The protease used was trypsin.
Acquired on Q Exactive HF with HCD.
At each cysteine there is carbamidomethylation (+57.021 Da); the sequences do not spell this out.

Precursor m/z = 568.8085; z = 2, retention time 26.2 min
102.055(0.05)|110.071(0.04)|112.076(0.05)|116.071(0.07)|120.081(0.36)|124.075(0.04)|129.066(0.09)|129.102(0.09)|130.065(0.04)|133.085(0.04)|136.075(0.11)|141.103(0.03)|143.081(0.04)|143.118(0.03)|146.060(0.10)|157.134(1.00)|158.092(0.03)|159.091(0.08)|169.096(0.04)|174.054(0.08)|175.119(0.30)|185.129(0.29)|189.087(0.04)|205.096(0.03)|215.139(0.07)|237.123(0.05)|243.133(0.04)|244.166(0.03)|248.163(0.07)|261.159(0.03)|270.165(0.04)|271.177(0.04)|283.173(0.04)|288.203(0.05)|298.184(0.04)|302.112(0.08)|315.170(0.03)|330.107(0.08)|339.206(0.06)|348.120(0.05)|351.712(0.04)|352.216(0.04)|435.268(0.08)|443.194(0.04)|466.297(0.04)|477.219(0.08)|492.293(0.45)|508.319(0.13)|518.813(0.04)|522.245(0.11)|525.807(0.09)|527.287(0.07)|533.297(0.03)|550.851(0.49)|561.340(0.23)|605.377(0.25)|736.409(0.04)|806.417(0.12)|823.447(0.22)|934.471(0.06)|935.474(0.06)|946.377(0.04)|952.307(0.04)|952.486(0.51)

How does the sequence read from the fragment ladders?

Precursor neutral mass is 1135.602 Da (m/z 568.8085, charge state 2+).

y ladder as read from the C-terminus, with water plus a proton (19.018) as the base:
y1 175.119: +156.101 = R
y2 288.203: +113.084 = L/I
y3 435.268: +147.065 = F
y4 492.293: +57.025 = G
y5 605.377: +113.084 = L/I
y(n) 823.447: +218.070 = possibly A + M(+15.99), or M + S
y(n) 952.486: +129.039 = E
MH+ - last y ion: 184.12 = possibly A + L/I

Result: [gap 184.12]E[gap 218.070]LGFLR, incomplete where a mass is shown. Each L may be isoleucine.

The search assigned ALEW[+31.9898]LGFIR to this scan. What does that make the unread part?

AL weighs 184.121, for the gap of 184.12.
W[+31.9898] weighs 218.069, for the gap of 218.070.
Whole peptide: calculated 1135.603 Da, measured 1135.602.

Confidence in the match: strong
Matched peaks: 102.055 (immonium E); 120.081 (immonium F); 157.134 (a2); 158.092 (y1-NH3); 159.091 (immonium W); 175.119 (y1); 185.129 (b2); 205.096 (internal-GF); 215.139 (internal-LE-CO); 243.133 (internal-LE); 261.159 (internal-FI); 271.177 (y2-NH3); 288.203 (y2); 330.107 (internal-EW[+31.9898]-H2O); 348.120 (internal-EW[+31.9898]); 435.268 (y3); 492.293 (y4); 605.377 (y5); 806.417 (y6-NH3); 823.447 (y6); 934.471 (y7-H2O); 935.474 (y7-H2O+i); 952.486 (y7)